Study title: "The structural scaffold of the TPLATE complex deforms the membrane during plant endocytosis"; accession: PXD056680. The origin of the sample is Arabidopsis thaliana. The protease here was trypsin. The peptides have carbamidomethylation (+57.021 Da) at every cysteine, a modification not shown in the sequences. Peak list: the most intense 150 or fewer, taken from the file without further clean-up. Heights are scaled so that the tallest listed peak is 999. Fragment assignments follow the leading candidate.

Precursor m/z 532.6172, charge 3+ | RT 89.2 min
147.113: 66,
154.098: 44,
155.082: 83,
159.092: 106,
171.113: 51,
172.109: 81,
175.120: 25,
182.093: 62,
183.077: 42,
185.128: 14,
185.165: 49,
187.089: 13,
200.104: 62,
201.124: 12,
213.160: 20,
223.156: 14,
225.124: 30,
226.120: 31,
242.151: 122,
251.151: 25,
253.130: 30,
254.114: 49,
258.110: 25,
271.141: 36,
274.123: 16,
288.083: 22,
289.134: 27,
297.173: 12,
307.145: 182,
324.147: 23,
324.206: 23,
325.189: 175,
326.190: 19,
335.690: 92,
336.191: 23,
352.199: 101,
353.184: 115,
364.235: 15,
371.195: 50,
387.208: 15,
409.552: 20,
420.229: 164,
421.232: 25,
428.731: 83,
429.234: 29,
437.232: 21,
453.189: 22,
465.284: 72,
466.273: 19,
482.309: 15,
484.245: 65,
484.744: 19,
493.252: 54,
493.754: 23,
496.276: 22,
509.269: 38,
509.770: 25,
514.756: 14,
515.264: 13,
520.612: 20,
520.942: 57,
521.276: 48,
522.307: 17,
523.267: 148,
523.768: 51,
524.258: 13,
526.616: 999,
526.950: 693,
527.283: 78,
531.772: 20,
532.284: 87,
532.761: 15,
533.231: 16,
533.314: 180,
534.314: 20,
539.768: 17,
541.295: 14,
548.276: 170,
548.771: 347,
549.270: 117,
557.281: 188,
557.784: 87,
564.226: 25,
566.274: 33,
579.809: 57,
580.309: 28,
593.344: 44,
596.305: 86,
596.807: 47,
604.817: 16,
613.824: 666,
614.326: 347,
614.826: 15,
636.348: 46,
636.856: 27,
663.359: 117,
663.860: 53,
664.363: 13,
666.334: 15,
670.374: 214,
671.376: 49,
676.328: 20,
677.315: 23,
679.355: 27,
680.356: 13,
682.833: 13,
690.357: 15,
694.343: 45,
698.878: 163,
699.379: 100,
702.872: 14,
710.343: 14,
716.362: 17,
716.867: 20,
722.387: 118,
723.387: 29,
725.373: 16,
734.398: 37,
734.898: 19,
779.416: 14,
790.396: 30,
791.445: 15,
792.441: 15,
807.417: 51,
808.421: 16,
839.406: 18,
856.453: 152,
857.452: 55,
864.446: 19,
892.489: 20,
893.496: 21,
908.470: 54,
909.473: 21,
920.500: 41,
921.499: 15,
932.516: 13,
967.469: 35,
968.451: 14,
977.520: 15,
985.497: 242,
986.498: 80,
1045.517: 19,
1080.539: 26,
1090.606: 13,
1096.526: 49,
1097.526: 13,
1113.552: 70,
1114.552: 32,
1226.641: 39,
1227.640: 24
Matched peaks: [(147.113, "y1 +K"), (307.145, "y2 +C"), (420.229, "y3 +L"), (670.374, "y5 +HI"), (335.690, "y5^2+"), (856.453, "y6 +W"), (428.731, "y6^2+"), (985.497, "y7 +E"), (493.252, "y7^2+"), (1113.552, "y8 +Q"), (557.281, "y8^2+"), (1226.641, "y9 +L"), (613.824, "y9^2+"), (663.359, "y10^2+ +V"), (698.878, "y11^2+ +A"), (734.398, "y12^2+ +A"), (200.104, "b2 +QA"), (271.141, "b3 +A"), (725.373, "b12^2+"), (289.134, "y2-H2O"), (484.245, "y7-H2O^2+"), (1096.526, "y8-NH3"), (548.276, "y8-H2O^2+"), (548.771, "y8-NH3^2+"), (604.817, "y9-H2O^2+"), (690.357, "y11-NH3^2+"), (182.093, "b2-H2O"), (183.077, "b2-NH3"), (253.130, "b3-H2O"), (254.114, "b3-NH3"), (352.199, "b4-H2O"), (353.184, "b4-NH3"), (465.284, "b5-H2O"), (466.273, "b5-NH3"), (593.344, "b6-H2O"), (722.387, "b7-H2O"), (908.470, "b8-H2O"), (1045.517, "b9-H2O"), (523.267, "b9-H2O^2+"), (579.809, "b10-H2O^2+"), (636.348, "b11-H2O^2+"), (716.362, "b12-H2O^2+"), (172.109, "a2"), (526.616, "precursor-H2O^3+"), (171.113, "internal AV"), (185.165, "internal VL-CO"), (213.160, "internal VL"), (223.156, "internal HI-CO"), (242.151, "internal LQ"), (251.151, "internal HI"), (258.110, "internal QE"), (274.123, "internal LC"), (324.147, "internal WH"), (364.235, "internal HIL"), (371.195, "internal LQE"), (387.208, "internal ILC"), (437.232, "internal WHI"), (453.189, "internal EWH"), (566.274, "internal EWHI"), (159.092, "immonium W"), (336.191, "y5^2+ isotope"), (421.232, "y3 isotope"), (429.234, "y6^2+ isotope"), (484.744, "y7-H2O^2+ isotope"), (493.754, "y7^2+ isotope"), (523.768, "b9-H2O^2+ isotope"), (526.950, "precursor-H2O^3+ isotope"), (527.283, "precursor-H2O^3+ 2nd isotope"), (549.270, "y8-NH3^2+ isotope"), (557.784, "y8^2+ isotope"), (580.309, "b10-H2O^2+ isotope"), (614.326, "y9^2+ isotope"), (614.826, "y9^2+ 2nd isotope"), (663.860, "y10^2+ isotope"), (664.363, "y10^2+ 2nd isotope"), (671.376, "y5 isotope"), (699.379, "y11^2+ isotope"), (716.867, "b12-H2O^2+ isotope"), (723.387, "b7-H2O isotope"), (734.898, "y12^2+ isotope"), (857.452, "y6 isotope"), (909.473, "b8-H2O isotope"), (986.498, "y7 isotope"), (1097.526, "y8-NH3 isotope"), (1114.552, "y8 isotope"), (1227.640, "y9 isotope")]
Top hit: QAAVLQEWHILCK, probability 0.99
Formula: C72H114N20O19S
Backbone bonds with an ion: 11 of 12
Observed mass: 1594.830 Da
Order not shown by the fragments: H9-I10